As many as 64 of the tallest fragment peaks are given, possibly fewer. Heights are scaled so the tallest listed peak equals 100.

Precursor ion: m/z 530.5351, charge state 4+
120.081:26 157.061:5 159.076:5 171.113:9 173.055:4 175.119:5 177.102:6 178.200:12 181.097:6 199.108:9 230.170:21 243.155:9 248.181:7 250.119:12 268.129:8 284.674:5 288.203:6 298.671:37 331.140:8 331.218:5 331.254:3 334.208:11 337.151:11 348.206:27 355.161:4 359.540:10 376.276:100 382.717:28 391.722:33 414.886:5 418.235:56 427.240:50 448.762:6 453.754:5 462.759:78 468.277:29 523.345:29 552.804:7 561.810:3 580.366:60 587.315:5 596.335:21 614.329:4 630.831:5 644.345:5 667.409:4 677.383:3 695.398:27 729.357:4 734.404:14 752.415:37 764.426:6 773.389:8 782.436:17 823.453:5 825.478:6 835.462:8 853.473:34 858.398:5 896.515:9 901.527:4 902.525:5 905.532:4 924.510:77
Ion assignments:
376.276	y1
523.345	y2
580.366	y3
752.415	y5
823.453	y6
331.218	b1
468.277	b2
596.335	b3
298.671	b3 2+
695.398	b4
348.206	b4 2+
782.436	b5
391.722	b5 2+
853.473	b6
427.240	b6 2+
924.510	b7
462.759	b7 2+
561.810	b9 2+
677.383	y4-H2O
734.404	y5-H2O
764.426	b5-H2O
382.717	b5-H2O 2+
835.462	b6-H2O
418.235	b6-H2O 2+
453.754	b7-H2O 2+
552.804	b9-H2O 2+
667.409	a4
825.478	a6
896.515	a7
159.076	internal-SA
171.113	internal-PT-CO
173.055	internal-GD
181.097	internal-PT-H2O
199.108	internal-PT
120.081	immonium F
230.170	intact tag
Candidates, best first: {"[TMT6plex]-THQVSAAPTSSAGDGFK[TMT6plex]": "high"}
Modifications: a TMT 6/10/11-plex tag on the N-terminus and a TMT 6/10/11-plex tag on K17
Formula: C86[13C]8H149N23[15N]2O30
Theoretical neutral mass: 2118.1111 Da
Precursor error: +0.1 ppm
Explained intensity: 83%
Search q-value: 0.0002
Taxon: Mus musculus
Precursor neutral mass: 2118.111 Da

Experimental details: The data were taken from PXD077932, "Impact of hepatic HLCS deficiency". Origin (species): Mus musculus. Experimental condition: run type: fraction series; material: liver; genotype: Hlcs floxed; time: 24 h fasted; tmt mix: eGFP-injected control and iCre-injected Hlcs liver knockout; fraction: 13. The sample was digested using trypsin. Tandem mass spectra were obtained on Orbitrap Fusion Lumos by means of HCD fragmentation.